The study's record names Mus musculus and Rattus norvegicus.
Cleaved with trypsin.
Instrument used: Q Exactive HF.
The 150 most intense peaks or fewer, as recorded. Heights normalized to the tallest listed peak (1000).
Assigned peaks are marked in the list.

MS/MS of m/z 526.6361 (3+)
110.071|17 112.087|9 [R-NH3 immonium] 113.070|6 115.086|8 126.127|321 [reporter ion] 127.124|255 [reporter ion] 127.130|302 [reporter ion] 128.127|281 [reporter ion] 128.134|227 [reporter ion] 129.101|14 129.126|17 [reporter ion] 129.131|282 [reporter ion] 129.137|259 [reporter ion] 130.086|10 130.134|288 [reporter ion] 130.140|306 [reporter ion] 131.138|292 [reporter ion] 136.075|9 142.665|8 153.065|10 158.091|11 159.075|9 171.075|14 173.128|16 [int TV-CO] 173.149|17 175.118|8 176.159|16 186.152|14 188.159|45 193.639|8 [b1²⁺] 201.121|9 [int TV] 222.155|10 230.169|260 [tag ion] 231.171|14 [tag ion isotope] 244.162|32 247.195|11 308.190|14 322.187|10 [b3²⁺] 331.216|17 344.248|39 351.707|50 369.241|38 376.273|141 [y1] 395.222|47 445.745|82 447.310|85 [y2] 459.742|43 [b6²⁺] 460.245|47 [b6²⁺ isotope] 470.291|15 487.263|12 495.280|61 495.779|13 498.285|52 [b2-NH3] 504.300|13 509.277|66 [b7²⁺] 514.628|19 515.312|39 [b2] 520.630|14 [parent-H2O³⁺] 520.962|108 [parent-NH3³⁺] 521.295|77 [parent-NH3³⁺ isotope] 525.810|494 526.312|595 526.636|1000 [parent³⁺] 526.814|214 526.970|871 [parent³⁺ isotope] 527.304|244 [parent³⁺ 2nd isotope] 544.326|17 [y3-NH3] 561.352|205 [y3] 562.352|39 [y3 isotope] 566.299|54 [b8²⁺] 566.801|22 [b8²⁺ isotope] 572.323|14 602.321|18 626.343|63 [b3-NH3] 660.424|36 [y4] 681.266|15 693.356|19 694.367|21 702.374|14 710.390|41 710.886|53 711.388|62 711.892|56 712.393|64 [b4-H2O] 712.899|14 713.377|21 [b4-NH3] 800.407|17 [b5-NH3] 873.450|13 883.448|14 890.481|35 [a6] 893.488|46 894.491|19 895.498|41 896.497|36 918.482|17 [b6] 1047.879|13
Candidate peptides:
1. [TMT6plex]-REQSSTVNAK[TMT6plex]: 99%
Mods: a TMT 6/10/11-plex tag on the N-terminus and a TMT 6/10/11-plex tag on K10
Chemical formula: C60[13C]8H118N18[15N]2O22
Calculated mass: 1576.8939 Da
Mass error: -4.7 ppm
Backbone bonds with an ion: 7 of 9
Residues whose order the peaks leave open: S4-T6